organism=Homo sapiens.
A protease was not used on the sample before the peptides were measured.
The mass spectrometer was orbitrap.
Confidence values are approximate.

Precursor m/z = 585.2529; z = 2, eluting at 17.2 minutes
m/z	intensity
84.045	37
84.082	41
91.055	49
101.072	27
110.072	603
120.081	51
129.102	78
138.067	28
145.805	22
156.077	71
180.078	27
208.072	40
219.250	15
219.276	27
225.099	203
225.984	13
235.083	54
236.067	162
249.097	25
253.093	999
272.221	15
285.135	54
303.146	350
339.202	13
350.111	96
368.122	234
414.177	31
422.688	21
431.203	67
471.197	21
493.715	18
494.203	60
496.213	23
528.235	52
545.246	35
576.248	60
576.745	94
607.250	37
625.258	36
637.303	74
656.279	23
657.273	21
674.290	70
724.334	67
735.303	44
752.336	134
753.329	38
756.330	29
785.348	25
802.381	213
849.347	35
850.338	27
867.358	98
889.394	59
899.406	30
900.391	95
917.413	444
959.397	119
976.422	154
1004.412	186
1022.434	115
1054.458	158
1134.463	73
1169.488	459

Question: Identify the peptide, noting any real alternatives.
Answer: DHDKENQHF
Certainty: firm
Lower-ranked matches: none in contention

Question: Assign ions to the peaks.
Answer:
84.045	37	immonium E-H2O
84.082	41	immonium K-NH3
91.055	49	unknown
101.072	27	immonium Q
110.072	603	immonium H
120.081	51	immonium F
129.102	78	unknown
138.067	28	unknown
145.805	22	unknown
156.077	71	unknown
180.078	27	unknown
208.072	40	unknown
219.250	15	unknown
219.276	27	unknown
225.099	203	a2
225.984	13	unknown
235.083	54	b2-H2O
236.067	162	unknown
249.097	25	unknown
253.093	999	b2
272.221	15	unknown
285.135	54	y2-H2O
303.146	350	y2
339.202	13	unknown
350.111	96	b3-H2O
368.122	234	b3
414.177	31	y3-NH3
422.688	21	unknown
431.203	67	y3
471.197	21	unknown
493.715	18	b8-H2O²⁺
494.203	60	b8-NH3²⁺
496.213	23	b4
528.235	52	unknown
545.246	35	y4
576.248	60	precursor-H2O²⁺
576.745	94	precursor-NH3²⁺
607.250	37	b5-H2O
625.258	36	b5
637.303	74	unknown
656.279	23	y5-H2O
657.273	21	y5-NH3
674.290	70	y5
724.334	67	unknown
735.303	44	unknown
752.336	134	unknown
753.329	38	unknown
756.330	29	unknown
785.348	25	y6-NH3
802.381	213	y6
849.347	35	b7-H2O
850.338	27	b7-NH3
867.358	98	b7
889.394	59	unknown
899.406	30	y7-H2O
900.391	95	y7-NH3
917.413	444	y7
959.397	119	unknown
976.422	154	a8
1004.412	186	b8
1022.434	115	unknown
1054.458	158	y8
1134.463	73	unknown
1169.488	459	precursor

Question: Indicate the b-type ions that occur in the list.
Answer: b2, b3, b4, b5, b7 and b8.

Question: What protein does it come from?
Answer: Cell division cycle-associated protein 3 (CDCA3, Q99618), residues 255 to 263.

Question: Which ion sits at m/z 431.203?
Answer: The signal at m/z 431.203 is annotated y3: the last 3 residues (QHF), charge 1+.

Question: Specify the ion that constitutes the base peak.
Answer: At m/z 253.093 the ion is b2, which denotes the first 2 residues (DH), charge 1+.